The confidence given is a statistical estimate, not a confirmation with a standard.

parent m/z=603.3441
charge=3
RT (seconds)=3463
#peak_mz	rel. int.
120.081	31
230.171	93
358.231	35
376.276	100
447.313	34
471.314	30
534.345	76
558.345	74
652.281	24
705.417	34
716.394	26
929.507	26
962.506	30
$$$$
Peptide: [TMT6plex]-QLSFQEIAQSAK[TMT6plex]
Match confidence: firm
Intensity explained: 88% | Bond coverage: 8 of 11 | From protein: 26S proteasome non-ATPase regulatory subunit 13 (psmd13, Q7ZU69) | Position in protein: 292-303 | Measured neutral mass: 1807.010 Da
Ion assignments: 376.276 [y1+], 447.313 [y2+], 534.345 [y3+], 358.231 [b1+], 471.314 [b2+], 558.345 [b3+], 705.417 [b4+], 962.506 [b6+], 120.081 [immonium F], 230.171 [cleaved tag]

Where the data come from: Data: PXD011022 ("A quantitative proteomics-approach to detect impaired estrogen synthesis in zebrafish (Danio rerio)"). Sample organism: Danio rerio. Sample details: material: testis; time: 21 days exposure. Proteins were digested with trypsin. Spectrometer: Q Exactive.